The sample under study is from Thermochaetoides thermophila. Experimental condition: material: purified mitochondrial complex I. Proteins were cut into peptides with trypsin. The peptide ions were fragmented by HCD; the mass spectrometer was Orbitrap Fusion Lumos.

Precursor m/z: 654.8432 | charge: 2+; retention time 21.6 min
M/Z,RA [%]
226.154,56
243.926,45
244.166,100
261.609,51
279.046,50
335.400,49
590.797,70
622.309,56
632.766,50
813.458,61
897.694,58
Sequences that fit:
  KPEEAAAPAEAPK, 90%
Modified residues: none | Theoretical neutral mass: 1307.6721 Da | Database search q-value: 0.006 | From protein: Nucleoporin NUP152 (NUP152, G0SDP9) | Protein positions: 612-624 | Order not shown by the fragments: E3-A11, P12-K13
Fragment annotation: 226.154 -> b2, 244.166 -> y2, 590.797 -> y12²⁺